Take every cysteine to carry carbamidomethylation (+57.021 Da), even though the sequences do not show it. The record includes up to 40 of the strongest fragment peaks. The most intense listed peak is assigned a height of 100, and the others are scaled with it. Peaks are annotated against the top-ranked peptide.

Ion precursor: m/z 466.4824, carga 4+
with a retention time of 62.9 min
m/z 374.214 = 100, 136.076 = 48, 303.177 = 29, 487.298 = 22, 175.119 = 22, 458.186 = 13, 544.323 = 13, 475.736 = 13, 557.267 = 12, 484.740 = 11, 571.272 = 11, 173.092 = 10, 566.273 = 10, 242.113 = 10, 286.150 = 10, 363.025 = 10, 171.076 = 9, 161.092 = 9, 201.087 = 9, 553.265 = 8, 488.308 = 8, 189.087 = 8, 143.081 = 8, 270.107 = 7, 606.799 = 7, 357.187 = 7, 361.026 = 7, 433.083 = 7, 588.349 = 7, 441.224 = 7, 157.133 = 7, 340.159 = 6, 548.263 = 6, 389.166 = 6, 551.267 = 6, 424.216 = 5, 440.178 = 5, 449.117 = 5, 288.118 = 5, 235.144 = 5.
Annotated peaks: y1 +R at 175.119, y2 +Q at 303.177, y3 +A at 374.214, y4 +L at 487.298, y5 +T at 588.349, b2 +ST at 189.087, b4 +AE at 389.166, y2-NH3 at 286.150, y3-NH3 at 357.187, b2-H2O at 171.076, b3-H2O at 242.113, b5-H2O at 458.186, b6-H2O at 571.272, a2 at 161.092, internal TA at 173.092, internal AE at 201.087, internal AES-H2O at 270.107, internal AES at 288.118, imm Y at 136.076
Plausible peptides:
1. STAESIVYSALETLAQR plus an aluminium ion in place of three protons (+23.958 Da), site not determined 0.40

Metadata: Experimental condition: method: data-dependent acquisition. Peptides were generated by digestion with trypsin. Which fragmentation method? HCD.